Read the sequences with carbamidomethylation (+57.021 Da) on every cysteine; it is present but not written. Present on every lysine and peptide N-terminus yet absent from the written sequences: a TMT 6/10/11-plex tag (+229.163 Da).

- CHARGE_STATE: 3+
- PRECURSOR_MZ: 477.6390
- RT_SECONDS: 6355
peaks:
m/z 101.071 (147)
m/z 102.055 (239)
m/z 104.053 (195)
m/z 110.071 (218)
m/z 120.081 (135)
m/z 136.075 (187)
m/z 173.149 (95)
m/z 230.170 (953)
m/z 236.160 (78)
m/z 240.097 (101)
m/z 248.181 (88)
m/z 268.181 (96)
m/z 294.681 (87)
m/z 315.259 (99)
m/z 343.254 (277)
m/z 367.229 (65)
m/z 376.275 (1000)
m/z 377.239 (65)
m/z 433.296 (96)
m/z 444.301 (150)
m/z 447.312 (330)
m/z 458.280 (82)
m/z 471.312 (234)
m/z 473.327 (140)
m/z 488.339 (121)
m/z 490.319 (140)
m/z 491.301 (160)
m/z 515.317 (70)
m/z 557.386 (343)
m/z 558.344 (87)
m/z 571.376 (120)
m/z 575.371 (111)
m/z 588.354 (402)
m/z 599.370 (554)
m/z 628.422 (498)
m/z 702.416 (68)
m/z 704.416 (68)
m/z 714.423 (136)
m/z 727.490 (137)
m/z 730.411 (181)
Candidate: LTLAVEQAK
Match probability: 99%
Monoisotopic mass: 1429.8910 Da | Backbone bonds with an ion: 8 of 8 | Organism: Mus musculus | Precursor neutral mass: 1429.895 Da | Stretches of unproven order: none
Peak assignments: 376.275 -> y1, 230.170 -> intact tag, 628.422 -> b4, 557.386 -> b3, 447.312 -> y2, 343.254 -> b1, 102.055 -> E immonium, 444.301 -> b2, 101.071 -> Q immonium, 727.490 -> b5, 575.371 -> y3, 315.259 -> a1, 558.344 -> y3-NH3, 704.416 -> y4

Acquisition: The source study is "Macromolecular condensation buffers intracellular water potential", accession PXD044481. Taxonomy: Mus musculus. The sample: material: primary lung fibroblasts; tmt channels: control, hypoosmotic, hyperosmotic, low temperature, high temperature (duplicates) mixed in one run. Protease for the digest: trypsin. MS instrument: Q Exactive | fragmentation: HCD.